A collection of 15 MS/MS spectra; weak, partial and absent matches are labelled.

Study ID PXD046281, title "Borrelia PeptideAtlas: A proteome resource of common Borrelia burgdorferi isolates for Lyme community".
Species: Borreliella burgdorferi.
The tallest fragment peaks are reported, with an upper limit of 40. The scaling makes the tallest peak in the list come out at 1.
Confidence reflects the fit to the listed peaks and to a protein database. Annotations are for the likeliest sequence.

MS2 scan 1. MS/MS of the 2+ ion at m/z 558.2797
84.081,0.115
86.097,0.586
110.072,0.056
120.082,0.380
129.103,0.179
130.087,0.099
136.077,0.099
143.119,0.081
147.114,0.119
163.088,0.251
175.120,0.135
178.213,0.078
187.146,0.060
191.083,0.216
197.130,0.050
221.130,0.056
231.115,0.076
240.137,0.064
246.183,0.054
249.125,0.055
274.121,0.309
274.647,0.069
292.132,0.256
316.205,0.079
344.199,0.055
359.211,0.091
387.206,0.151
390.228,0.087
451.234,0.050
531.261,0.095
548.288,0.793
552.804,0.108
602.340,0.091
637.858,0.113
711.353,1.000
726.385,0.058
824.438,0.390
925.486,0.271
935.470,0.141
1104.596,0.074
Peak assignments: [(175.120, "y1"), (451.234, "y3"), (548.288, "y4"), (274.647, "y4++"), (711.353, "y5"), (824.438, "y6"), (925.486, "y7"), (531.261, "y4-NH3"), (86.097, "immonium L/I"), (120.082, "immonium F"), (136.077, "immonium Y")]
Potential peptides:
#1 [Acetyl]-FTIYPFER via the M+1 peak [0.90]

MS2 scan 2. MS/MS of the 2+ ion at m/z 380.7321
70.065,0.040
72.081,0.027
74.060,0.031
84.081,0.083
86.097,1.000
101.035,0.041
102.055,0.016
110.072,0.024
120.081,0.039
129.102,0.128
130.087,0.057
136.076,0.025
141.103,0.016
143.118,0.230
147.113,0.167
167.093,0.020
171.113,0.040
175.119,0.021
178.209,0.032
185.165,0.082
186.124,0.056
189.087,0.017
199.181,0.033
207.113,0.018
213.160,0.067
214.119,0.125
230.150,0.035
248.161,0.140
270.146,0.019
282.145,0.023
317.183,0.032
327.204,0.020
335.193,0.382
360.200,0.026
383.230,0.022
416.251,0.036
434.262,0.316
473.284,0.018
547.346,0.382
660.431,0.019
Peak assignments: [(147.113, "y1"), (248.161, "y2"), (335.193, "y3"), (434.262, "y4"), (547.346, "y5"), (660.431, "y6"), (129.102, "y1-H2O"), (130.087, "y1-NH3"), (230.150, "y2-H2O"), (317.183, "y3-H2O"), (416.251, "y4-H2O"), (185.165, "IV-CO internal"), (189.087, "ST internal"), (213.160, "IV internal"), (72.081, "immonium V"), (74.060, "immonium T"), (84.081, "immonium K-NH3"), (86.097, "immonium L/I")]
Potential peptides:
#1 [Acetyl]-GIIVSTK via the M+1 peak [0.90]

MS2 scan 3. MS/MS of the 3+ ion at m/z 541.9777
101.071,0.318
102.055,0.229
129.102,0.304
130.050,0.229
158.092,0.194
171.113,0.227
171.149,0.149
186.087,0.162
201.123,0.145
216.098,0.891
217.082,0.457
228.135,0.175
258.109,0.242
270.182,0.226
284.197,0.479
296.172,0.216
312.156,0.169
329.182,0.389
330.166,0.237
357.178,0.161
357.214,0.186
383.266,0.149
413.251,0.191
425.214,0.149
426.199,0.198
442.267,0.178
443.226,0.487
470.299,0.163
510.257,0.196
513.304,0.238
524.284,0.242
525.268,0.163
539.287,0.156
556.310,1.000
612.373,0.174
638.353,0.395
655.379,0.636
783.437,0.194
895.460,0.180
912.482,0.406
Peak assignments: no ion series assigned
Potential peptides: no confident match

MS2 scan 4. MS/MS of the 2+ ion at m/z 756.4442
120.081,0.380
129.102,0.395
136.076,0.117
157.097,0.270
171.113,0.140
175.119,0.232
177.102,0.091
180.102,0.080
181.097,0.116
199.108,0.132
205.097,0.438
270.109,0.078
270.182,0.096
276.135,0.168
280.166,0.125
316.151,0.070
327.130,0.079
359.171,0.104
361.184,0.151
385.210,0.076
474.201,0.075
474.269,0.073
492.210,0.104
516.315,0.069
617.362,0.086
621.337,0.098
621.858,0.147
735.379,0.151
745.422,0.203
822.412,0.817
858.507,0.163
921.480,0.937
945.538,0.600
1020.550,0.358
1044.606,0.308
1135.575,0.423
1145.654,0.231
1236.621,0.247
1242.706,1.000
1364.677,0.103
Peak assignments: [(175.119, "y1"), (516.315, "y4"), (617.362, "y5"), (745.422, "y6"), (858.507, "y7"), (945.538, "y8"), (1044.606, "y9"), (1145.654, "y10"), (1242.706, "y11"), (621.858, "y11++"), (385.210, "PTVS internal")]
Potential peptides:
#1 [Acetyl]-IIPTVSIQTVEIR via the M+1 peak [0.99]

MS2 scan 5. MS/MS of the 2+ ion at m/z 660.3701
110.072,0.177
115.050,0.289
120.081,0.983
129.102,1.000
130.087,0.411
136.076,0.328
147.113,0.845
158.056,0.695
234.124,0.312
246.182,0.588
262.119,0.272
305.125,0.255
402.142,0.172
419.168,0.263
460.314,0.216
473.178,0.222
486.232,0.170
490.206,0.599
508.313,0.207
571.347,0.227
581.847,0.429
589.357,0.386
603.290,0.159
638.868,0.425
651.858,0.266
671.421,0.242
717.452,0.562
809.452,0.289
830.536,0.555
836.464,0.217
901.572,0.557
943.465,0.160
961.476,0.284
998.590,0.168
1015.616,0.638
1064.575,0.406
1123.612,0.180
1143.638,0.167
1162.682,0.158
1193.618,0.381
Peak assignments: [(147.113, "y1"), (246.182, "y2"), (460.314, "y4"), (589.357, "y5"), (717.452, "y6"), (830.536, "y7"), (901.572, "y8"), (1015.616, "y9"), (508.313, "y9++"), (1162.682, "y10"), (581.847, "y10++"), (129.102, "y1-H2O"), (130.087, "y1-NH3"), (571.347, "y5-H2O"), (998.590, "y9-NH3"), (651.858, "prec-NH3++"), (234.124, "FN-CO internal"), (262.119, "FN internal"), (120.081, "immonium F")]
Potential peptides:
#1 [Acetyl]-N[Deamidated]FNALKETIVK [0.90]

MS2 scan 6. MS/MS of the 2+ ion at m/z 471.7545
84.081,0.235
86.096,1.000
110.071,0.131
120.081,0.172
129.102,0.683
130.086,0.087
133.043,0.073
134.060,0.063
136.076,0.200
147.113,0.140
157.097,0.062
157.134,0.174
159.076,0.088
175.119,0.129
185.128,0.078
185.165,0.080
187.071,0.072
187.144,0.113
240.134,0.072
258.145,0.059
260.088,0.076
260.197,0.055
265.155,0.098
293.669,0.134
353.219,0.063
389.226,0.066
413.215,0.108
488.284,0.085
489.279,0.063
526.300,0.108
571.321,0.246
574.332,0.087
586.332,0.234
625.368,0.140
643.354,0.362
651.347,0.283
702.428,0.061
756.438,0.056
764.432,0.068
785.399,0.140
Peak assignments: [(175.119, "y1"), (489.279, "y5"), (586.332, "y6"), (293.669, "y6++"), (643.354, "y7"), (756.438, "y8"), (187.071, "b2"), (159.076, "a2"), (240.134, "GLS-H2O internal"), (258.145, "GLS internal"), (86.096, "immonium L/I")]
Potential peptides:
#1 N[Deamidated]ALGPGGLSR [0.99]

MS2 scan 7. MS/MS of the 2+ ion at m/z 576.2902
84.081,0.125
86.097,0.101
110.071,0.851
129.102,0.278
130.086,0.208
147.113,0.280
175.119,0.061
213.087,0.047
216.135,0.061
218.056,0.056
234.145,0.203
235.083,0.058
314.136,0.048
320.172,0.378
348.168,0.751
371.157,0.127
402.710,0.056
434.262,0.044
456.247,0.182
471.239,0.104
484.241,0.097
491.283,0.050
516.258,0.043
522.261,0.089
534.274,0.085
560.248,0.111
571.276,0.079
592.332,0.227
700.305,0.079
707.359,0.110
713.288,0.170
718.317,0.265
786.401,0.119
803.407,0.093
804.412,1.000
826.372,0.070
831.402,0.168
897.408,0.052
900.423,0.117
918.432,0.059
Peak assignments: no ion series assigned
Potential peptides: no reliable match

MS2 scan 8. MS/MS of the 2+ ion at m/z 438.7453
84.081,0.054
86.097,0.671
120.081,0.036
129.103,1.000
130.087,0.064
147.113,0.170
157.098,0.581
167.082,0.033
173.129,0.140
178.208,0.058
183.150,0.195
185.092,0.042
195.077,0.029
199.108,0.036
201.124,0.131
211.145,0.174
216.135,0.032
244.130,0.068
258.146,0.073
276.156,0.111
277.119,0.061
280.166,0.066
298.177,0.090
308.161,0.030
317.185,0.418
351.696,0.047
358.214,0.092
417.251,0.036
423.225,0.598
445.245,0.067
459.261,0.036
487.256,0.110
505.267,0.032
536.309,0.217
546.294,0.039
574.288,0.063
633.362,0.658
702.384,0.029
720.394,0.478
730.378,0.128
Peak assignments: [(147.113, "y1"), (276.156, "y2"), (423.225, "y3"), (536.309, "y4"), (633.362, "y5"), (317.185, "y5++"), (720.394, "y6"), (129.103, "y1-H2O"), (130.087, "y1-NH3"), (258.146, "y2-H2O"), (702.384, "y6-H2O"), (351.696, "y6-H2O++"), (157.098, "SP-CO internal"), (167.082, "SP-H2O internal"), (183.150, "PI-CO internal"), (185.092, "SP internal"), (211.145, "PI internal"), (277.119, "FE internal"), (280.166, "SPI-H2O internal"), (298.177, "SPI internal"), (358.214, "PIF internal"), (445.245, "SPIF internal"), (487.256, "PIFE internal"), (84.081, "immonium K-NH3"), (86.097, "immonium L/I"), (120.081, "immonium F")]
Potential peptides:
#1 [Acetyl]-LSPIFEK via the M+1 peak [0.90]

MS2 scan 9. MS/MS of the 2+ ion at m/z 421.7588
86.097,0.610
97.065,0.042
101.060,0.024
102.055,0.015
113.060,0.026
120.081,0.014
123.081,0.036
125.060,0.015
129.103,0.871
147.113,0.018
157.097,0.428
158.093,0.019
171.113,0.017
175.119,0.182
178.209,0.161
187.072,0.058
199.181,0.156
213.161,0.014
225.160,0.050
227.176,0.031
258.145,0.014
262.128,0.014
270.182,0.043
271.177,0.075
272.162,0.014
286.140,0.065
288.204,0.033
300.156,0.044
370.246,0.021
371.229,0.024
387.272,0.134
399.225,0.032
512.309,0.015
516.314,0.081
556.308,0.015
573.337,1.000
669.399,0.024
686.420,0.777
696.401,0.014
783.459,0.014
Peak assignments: [(175.119, "y1"), (288.204, "y2"), (387.272, "y3"), (516.314, "y4"), (573.337, "y5"), (686.420, "y6"), (158.093, "y1-NH3"), (271.177, "y2-NH3"), (370.246, "y3-NH3"), (556.308, "y5-NH3"), (669.399, "y6-NH3"), (171.113, "LG internal"), (187.072, "GE internal"), (213.161, "VI internal"), (286.140, "GEV internal"), (300.156, "LGE internal"), (399.225, "LGEV internal"), (86.097, "immonium L/I"), (102.055, "immonium E")]
Potential peptides:
#1 [Acetyl]-ILGEVIR via the M+1 peak [0.90]

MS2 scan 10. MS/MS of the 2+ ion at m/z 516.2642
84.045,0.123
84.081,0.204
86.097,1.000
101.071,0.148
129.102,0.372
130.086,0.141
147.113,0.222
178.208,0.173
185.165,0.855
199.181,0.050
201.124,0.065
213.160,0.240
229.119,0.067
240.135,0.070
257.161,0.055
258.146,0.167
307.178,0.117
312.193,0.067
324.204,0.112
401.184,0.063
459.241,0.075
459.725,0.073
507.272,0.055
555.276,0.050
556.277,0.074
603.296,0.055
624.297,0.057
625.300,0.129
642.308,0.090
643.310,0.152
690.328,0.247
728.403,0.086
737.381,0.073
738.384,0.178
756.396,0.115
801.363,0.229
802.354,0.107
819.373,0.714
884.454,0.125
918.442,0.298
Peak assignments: [(603.296, "y5"), (690.328, "y6"), (918.442, "y8"), (229.119, "b2"), (324.204, "b3-H2O"), (201.124, "a2"), (507.272, "prec-H2O++"), (84.045, "immonium E-H2O"), (86.097, "immonium L/I"), (101.071, "immonium Q")]
Potential peptides:
#1 IDISIVEN[Deamidated]Q [0.60]
#2 IDISIVENQ[Deamidated] [0.35]

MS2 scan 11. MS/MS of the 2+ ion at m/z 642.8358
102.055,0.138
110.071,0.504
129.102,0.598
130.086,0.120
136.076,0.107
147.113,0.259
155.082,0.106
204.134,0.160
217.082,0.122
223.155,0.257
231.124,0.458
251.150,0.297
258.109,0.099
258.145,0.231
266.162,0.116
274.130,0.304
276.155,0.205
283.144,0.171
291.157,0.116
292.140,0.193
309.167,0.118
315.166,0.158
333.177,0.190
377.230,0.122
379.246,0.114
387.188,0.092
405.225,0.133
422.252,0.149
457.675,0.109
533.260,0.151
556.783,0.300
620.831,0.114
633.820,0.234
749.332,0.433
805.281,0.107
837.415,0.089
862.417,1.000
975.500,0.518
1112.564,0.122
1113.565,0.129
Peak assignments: no ion series assigned
Potential peptides: none found

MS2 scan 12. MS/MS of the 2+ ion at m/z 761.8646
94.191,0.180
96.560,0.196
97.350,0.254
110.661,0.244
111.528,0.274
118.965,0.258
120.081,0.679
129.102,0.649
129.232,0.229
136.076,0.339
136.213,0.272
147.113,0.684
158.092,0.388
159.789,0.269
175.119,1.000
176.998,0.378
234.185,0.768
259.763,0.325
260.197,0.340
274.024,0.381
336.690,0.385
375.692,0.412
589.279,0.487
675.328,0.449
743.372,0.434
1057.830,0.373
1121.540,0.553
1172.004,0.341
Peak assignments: no ion series assigned
Potential peptides: no confident match

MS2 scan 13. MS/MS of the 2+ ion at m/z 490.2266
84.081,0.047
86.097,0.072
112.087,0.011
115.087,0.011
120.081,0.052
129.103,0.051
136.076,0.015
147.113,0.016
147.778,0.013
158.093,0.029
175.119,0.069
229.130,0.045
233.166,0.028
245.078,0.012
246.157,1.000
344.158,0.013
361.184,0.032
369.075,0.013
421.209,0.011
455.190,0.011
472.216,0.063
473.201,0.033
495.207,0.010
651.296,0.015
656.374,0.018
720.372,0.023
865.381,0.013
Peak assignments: no ion series assigned
Potential peptides: no reliable match

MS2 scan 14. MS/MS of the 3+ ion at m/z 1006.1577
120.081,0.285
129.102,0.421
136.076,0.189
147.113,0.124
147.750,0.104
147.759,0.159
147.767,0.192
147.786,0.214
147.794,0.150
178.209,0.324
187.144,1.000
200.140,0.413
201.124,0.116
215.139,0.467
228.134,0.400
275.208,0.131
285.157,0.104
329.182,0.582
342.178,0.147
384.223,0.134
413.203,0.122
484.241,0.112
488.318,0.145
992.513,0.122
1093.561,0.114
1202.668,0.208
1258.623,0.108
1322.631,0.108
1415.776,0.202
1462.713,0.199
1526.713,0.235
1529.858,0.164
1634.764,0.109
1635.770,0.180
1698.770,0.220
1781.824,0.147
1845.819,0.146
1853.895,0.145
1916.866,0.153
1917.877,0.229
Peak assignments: no ion series assigned
Potential peptides: not identified

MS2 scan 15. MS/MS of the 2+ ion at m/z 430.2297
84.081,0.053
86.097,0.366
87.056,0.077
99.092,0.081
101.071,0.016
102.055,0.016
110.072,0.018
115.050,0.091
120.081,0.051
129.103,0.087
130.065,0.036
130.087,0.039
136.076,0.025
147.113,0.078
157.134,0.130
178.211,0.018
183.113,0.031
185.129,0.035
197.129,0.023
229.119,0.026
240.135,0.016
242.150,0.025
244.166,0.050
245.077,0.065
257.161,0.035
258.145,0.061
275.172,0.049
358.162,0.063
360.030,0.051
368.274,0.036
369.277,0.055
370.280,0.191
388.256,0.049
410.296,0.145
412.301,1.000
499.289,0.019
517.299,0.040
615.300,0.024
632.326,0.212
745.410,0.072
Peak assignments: [(147.113, "y1"), (275.172, "y2"), (388.256, "y3"), (517.299, "y4"), (632.326, "y5"), (745.410, "y6"), (129.103, "y1-H2O"), (130.087, "y1-NH3"), (257.161, "y2-H2O"), (258.145, "y2-NH3"), (499.289, "y4-H2O"), (615.300, "y5-NH3"), (358.162, "LDE internal"), (84.081, "immonium K-NH3"), (86.097, "immonium L/I"), (101.071, "immonium Q"), (102.055, "immonium E")]
Potential peptides:
#1 [Acetyl]-ALDELQK via the M+1 peak [0.90]